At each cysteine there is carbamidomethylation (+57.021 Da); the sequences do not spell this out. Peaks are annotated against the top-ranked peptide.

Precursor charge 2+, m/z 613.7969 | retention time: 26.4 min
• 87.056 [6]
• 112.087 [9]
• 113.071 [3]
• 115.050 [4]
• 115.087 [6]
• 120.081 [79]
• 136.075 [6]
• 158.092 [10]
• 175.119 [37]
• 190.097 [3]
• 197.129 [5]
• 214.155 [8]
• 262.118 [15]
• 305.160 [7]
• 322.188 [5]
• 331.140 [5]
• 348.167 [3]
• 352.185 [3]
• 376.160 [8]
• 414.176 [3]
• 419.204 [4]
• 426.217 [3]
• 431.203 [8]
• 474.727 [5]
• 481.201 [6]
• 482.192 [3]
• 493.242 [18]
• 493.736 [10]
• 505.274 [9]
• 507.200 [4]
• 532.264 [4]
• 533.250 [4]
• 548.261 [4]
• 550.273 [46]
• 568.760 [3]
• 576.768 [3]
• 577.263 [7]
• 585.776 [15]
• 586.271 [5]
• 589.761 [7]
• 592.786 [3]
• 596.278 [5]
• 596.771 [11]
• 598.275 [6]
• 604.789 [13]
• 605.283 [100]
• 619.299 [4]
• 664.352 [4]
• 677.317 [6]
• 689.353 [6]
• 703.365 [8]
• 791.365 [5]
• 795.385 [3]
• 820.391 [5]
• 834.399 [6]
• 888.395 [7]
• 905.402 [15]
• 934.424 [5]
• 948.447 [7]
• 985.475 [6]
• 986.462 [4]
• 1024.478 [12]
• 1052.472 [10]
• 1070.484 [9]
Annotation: 175.119 y1 +R, 322.188 y2 +F, 550.273 y5 +GGN, 426.217 y7(2+) +MR[Methyl], 115.050 b2 +GG, 262.118 b3 +F, 376.160 b4 +N, 507.200 b5 +M, 677.317 b6 +R[Methyl], 791.365 b8 +GG, 905.402 b9 +N, 1052.472 b10 +F, 158.092 y1-NH3, 305.160 y2-NH3, 419.204 y3-NH3, 533.250 y5-NH3, 703.365 y6-NH3, 352.185 y6-NH3(2+), 834.399 y7-NH3, 948.447 y8-NH3, 474.727 y8-NH3(2+), 548.261 y9-NH3(2+), 576.768 y10-NH3(2+), 87.056 a2, 348.167 a4, 1024.478 a10, 604.789 precursor-H2O(2+), 605.283 precursor-NH3(2+), 112.087 immonium R-NH3, 120.081 immonium F
Peptide candidates:
1. GGFNMR[Methyl]GGNFR - 0.99
Error: +1.5 ppm
Matched intensity: 67%
Bonds covered: 8 of 10
From protein: Heterogeneous nuclear ribonucleoprotein U (HNRNPU, Q00839)
Protein positions: 710-720
Protein's organism: Homo sapiens
Neutral mass: 1225.579 Da

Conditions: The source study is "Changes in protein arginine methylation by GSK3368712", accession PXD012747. Sample source (organism): Homo sapiens. Digestion was done with trypsin. Precursor fragmentation: HCD.